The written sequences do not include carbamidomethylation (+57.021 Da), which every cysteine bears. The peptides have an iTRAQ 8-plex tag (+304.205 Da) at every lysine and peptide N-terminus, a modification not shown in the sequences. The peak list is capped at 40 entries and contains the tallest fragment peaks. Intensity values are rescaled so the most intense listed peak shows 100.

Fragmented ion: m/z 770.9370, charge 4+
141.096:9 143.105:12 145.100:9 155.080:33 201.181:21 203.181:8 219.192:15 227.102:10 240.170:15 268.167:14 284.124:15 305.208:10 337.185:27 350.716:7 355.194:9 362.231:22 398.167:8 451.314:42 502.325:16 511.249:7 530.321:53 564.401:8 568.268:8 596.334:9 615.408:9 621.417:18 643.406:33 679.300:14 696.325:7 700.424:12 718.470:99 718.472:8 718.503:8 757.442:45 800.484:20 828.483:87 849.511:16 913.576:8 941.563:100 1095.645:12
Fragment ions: 451.31 (y1); 564.40 (y2); 621.42 (y3); 718.47 (y4); 849.51 (y5); 362.23 (b1); 530.32 (b3); 643.41 (b4); 700.42 (b5); 757.44 (b6); 828.48 (b7); 941.56 (b8); 1095.65 (b10); 502.33 (a3); 615.41 (a4); 800.48 (a7); 913.58 (a8); 155.08 (internal PG); 227.10 (internal PE); 284.12 (internal GPE); 355.19 (internal PGIS); 398.17 (internal PEGN); 511.25 (internal PEGNL); 596.33 (internal PGISIQ); 305.21 (tag ion)
Proposed peptide: GPAIGGALPGISIQGPEGNLQMPGIK, very high, 98%
Modifications: only the fixed ones; Chemical formula: C123[13C]14H230N36[15N]2O39S; Calculated monoisotopic mass: 3079.7313 Da; Precursor error: -4.0 ppm; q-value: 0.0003; From protein: AHNAK nucleoprotein (Ahnak, E9Q616); Species: Mus musculus; Measured neutral mass: 3079.719 Da; Residues whose order the peaks leave open: P2-A3, P9-G10, I11-Q21

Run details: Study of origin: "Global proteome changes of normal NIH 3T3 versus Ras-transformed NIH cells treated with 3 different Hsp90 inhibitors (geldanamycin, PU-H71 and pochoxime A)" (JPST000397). The analysed material came from Mus musculus. Recorded for this sample: material: cultured fibroblast cells; time: 24 h treatment; medium: DMEM with 10% fetal bovine serum; mixed in run: normal NIH-3T3 and Ras-transformed NIH-3T3 cells treated with vehicle (DMSO), geldanamycin, PU-H71 or pochoxime A. Proteins were subjected to digestion with trypsin. Instrument: TripleTOF 5600.